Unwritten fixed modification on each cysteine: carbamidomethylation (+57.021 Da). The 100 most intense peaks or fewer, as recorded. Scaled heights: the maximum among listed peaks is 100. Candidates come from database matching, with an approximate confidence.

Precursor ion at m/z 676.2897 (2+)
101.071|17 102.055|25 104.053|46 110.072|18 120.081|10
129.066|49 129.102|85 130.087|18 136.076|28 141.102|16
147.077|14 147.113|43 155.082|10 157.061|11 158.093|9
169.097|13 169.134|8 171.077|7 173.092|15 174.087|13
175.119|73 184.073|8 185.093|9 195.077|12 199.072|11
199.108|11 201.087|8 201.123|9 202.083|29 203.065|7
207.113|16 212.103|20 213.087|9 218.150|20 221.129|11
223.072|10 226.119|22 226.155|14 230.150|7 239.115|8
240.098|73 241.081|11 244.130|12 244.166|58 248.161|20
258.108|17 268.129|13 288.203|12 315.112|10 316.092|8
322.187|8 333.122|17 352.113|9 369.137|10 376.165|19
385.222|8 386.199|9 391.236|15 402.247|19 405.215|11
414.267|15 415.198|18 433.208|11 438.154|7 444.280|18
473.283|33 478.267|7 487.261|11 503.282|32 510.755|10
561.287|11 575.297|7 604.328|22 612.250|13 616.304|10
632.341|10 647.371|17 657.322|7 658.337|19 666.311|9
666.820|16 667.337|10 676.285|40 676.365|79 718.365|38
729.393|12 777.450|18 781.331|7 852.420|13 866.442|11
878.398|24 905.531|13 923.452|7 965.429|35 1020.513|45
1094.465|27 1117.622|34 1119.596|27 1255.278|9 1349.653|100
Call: EQESCNMANIR 0.99
Formula: C51H86N18O21S2
Calculated mass: 1350.5656 Da
Explained intensity: 25%
Protein: U3 small nucleolar RNA-associated protein 6 homolog (UTP6, Q9NYH9)
Residues: 520-530
Protein's organism: Homo sapiens
Observed mass: 1350.565 Da
Stretches of unproven order: E1-Q2
Annotation:
101.07  imm(Q)
102.06  a1
104.05  imm(M)
158.09  y1-NH3
175.12  y1
240.10  b2-H2O
241.08  b2-NH3
258.11  b2
288.20  y2
369.14  b3-H2O
385.22  y3-NH3
402.25  y3
473.28  y4
604.33  y5
718.37  y6
878.40  y7
965.43  y8
1094.47  y9

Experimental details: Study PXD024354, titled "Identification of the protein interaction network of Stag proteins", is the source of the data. The specimen is from Homo sapiens. Experimental condition: strain: HCT116 RAD21-mAID-mClover OsTIR1; material: chromatin-bound protein immunoprecipitate. The proteins had been digested by trypsin. The data come from Q Exactive. Fragments with a clear isotope pattern were recalculated as singly charged ions.